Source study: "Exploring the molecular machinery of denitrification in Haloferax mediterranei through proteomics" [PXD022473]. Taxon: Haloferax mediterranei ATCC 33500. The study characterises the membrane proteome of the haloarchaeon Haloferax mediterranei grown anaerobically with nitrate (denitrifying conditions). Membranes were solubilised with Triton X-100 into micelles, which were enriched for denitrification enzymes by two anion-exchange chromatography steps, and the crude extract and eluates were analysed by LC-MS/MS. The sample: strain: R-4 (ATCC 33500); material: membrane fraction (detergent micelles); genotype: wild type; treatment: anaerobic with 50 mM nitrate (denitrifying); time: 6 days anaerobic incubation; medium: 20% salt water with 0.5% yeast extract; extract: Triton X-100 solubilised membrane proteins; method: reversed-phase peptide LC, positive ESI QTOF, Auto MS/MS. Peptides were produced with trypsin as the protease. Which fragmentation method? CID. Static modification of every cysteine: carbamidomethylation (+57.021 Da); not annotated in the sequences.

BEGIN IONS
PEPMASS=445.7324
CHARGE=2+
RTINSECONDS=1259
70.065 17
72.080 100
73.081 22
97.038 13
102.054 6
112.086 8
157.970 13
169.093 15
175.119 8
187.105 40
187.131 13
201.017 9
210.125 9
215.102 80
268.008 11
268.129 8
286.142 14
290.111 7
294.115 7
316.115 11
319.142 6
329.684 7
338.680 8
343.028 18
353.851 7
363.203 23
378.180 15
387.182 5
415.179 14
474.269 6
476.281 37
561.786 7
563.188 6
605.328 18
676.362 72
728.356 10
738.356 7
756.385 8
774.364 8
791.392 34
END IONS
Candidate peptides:
1. VDAELSTR, probability 0.99
Formula: C36H63N11O15
Source protein: Aspartate--tRNA(Asp/Asn) ligase (aspS, I3R2A4)
Position in protein: 110-117
Organism: Haloferax mediterranei
Residues the ladder does not order: S6-T7
Peaks accounted for: y1 = 175.119; y3 = 363.203; y4 = 476.281; y5 = 605.328; y6 = 676.362; y6²⁺ = 338.680; y7 = 791.392; b2 = 215.102; b3 = 286.142; b4 = 415.179; y6-H2O²⁺ = 329.684; y7-NH3 = 774.364; b3-H2O = 268.129; a2 = 187.105; int. DAE = 316.115; imm V = 72.080; imm E = 102.054; imm R-NH3 = 112.086